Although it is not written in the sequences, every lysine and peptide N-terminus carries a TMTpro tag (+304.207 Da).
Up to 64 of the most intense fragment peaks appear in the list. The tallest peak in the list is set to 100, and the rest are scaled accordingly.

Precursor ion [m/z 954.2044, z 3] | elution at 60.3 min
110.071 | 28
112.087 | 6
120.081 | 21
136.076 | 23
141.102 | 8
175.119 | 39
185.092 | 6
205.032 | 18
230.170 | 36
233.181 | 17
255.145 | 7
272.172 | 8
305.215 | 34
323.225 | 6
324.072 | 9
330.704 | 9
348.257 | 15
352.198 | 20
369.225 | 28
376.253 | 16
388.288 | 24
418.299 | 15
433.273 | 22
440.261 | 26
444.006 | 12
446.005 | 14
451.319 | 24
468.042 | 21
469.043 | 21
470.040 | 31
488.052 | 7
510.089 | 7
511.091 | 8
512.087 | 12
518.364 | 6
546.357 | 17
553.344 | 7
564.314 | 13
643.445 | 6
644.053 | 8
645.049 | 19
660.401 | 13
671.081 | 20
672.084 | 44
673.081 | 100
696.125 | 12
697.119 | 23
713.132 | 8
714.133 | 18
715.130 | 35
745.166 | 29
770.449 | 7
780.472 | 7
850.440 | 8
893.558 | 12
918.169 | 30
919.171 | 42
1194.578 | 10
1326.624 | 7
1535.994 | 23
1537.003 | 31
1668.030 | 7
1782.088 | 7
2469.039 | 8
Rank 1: AGLNCSTENMPIKINLIAPPR, 0.99
Bonds covered: 14 of 20
Protein's organism: Homo sapiens
Identified fragments: y1 at 175.119, intact tag at 305.215, y11 13C at 1537.003, y3 at 369.225, y4 at 440.261, y11 at 1535.994, b2 at 433.273, y3-17 at 352.198, b3 at 546.357, b1 at 376.253, a1 at 348.257, b4 at 660.401, y8 at 893.558, b9 at 1194.578, b6 at 850.440, y2 at 272.172, y7 at 780.472, y2-17 at 255.145, y5 at 553.344, a3 at 518.364, imm(R-17) at 112.087, int PIK at 643.445

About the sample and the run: The specimen is from Homo sapiens. Conditions of this sample: strain: LNCaP; material: nuclear lysate. Proteolysis: trypsin. Tandem mass spectra were obtained on Orbitrap Exploris 480 by means of HCD fragmentation.